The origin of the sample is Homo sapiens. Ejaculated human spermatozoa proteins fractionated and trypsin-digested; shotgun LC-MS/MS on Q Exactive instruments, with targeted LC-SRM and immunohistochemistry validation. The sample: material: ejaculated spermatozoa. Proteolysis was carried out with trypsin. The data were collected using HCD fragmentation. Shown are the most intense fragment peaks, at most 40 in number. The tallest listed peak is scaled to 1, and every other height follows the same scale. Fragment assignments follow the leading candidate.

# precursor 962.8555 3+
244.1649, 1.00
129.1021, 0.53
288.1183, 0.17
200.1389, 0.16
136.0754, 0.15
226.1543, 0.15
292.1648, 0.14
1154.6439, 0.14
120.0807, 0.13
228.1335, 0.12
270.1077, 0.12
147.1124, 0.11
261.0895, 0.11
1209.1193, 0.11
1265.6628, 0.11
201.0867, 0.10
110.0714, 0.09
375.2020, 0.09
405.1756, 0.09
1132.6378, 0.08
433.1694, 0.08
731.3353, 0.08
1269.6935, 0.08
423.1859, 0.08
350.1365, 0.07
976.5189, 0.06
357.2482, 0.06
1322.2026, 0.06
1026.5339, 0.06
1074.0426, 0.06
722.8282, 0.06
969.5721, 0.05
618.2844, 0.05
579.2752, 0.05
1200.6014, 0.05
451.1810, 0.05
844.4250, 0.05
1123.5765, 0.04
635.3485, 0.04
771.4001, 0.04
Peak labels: y1 at 147.1124, y2 at 244.1649, y3 at 357.2482, y9 at 969.5721, y10 at 1132.6378, y11 at 1269.6935, y11^2+ at 635.3485, y21^2+ at 1154.6439, b3 at 288.1183, b4 at 451.1810, b5 at 579.2752, b19^2+ at 1074.0426, b20^2+ at 1123.5765, b22^2+ at 1209.1193, b23^2+ at 1265.6628, b24^2+ at 1322.2026, y1-H2O at 129.1021, y2-H2O at 226.1543, b3-H2O at 270.1077, b4-H2O at 433.1694, b7-H2O at 771.4001, b22-NH3^2+ at 1200.6014, a4 at 423.1859, int. QV-CO at 200.1389, int. QV at 228.1335, int. YK at 292.1648, imm H at 110.0714, imm F at 120.0807, imm Y at 136.0754
Best candidate: EGTYKPIGFVNQLAVHYTQVGNLIPK (90%)
Formula: C134H208N34O37 | Calculated mass: 2885.5440 Da | Precursor error: +0.2 ppm | Taxon: Homo sapiens | Observed mass: 2885.545 Da | Order taken from the database: E1-T3, P6-V15, T18-Q19, G21-N22